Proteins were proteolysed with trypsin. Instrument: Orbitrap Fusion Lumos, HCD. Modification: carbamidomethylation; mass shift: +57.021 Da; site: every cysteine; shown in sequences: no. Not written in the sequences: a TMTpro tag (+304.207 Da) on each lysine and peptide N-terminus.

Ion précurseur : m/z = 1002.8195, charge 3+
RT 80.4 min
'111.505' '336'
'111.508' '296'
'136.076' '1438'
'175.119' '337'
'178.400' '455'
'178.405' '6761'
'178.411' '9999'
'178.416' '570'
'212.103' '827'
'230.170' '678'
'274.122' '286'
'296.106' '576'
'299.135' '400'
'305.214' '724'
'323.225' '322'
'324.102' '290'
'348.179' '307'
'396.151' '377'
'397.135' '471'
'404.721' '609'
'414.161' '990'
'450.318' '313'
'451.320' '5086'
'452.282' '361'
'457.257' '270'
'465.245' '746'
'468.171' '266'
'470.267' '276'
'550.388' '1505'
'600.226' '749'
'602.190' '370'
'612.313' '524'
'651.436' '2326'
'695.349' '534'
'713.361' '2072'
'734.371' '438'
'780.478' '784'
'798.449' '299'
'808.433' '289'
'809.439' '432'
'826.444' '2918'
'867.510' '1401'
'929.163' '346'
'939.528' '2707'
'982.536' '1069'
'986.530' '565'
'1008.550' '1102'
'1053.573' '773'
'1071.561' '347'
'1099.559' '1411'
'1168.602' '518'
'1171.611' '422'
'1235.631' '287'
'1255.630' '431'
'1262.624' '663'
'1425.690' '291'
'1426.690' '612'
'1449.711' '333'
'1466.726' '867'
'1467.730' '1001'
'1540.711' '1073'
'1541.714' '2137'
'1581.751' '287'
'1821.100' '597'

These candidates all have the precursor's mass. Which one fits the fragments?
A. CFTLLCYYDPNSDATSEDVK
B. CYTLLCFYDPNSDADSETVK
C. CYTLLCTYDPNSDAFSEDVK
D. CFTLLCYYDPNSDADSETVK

Option D: CFTLLCYYDPNSDADSETVK. Counting the matched b and y ions gives 17 for A, 15 for B, 3 for C and 20 for D.

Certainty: confident, 99%
Matched peaks:
- imm(Y), 136.08
- int. PN, 212.10
- int. LC, 274.12
- int. CY-CO, 296.11
- int. PNS, 299.14
- whole tag, 305.21
- int. CY, 324.10
- int. DPNS, 414.16
- y(1), 451.32
- b(1), 465.25
- y(2), 550.39
- int. PNSDAD, 600.23
- int. CYYD, 602.19
- b(2), 612.31
- y(3), 651.44
- b(3)-H2O, 695.35
- b(3), 713.36
- y(4), 780.48
- a(4), 798.45
- b(4)-H2O, 808.43
- b(4), 826.44
- y(5), 867.51
- b(5), 939.53
- y(6), 982.54
- y(7), 1053.57
- a(6), 1071.56
- b(6), 1099.56
- y(8), 1168.60
- y(9), 1255.63
- b(7), 1262.62
- b(8), 1425.69
- y(11)-NH3, 1449.71
- y(11), 1466.73
- y(11)+i, 1467.73
- b(9), 1540.71
- y(12), 1581.75